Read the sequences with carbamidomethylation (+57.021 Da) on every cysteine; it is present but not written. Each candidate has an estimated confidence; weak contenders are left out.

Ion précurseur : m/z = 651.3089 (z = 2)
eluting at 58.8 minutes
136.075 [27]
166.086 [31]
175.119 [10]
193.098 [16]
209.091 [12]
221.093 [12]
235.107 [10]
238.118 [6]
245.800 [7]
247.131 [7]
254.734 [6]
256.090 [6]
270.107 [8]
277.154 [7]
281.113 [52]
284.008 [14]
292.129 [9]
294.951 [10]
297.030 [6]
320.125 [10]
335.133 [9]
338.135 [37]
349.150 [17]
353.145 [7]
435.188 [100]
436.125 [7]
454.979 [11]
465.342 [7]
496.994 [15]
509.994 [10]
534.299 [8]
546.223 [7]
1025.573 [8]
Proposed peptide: GYQYLLEPGDF, probability 99%
Mods: none
Chemical formula: C62H84N12O19
Explained intensity: 65%
Cleavages seen: 6 of 10
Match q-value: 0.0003
Source protein: Beta-crystallin B1 (CRYBB1, P53674)
Organism: Homo sapiens
Matched peaks: immonium Y (136.075), y1 (166.086), a2 (193.098), b2 (221.093), internal-PGD (270.107), internal-YL (277.154), y2 (281.113), internal-YQ (292.129), y3-H2O (320.125), y3 (338.135), b3 (349.150), y4 (435.188), y5-H2O (546.223)

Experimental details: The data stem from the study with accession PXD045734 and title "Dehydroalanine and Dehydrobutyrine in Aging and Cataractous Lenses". Sample source (organism): Homo sapiens. Cleavage enzyme: trypsin. Spectra from Q Exactive, fragmentation method HCD.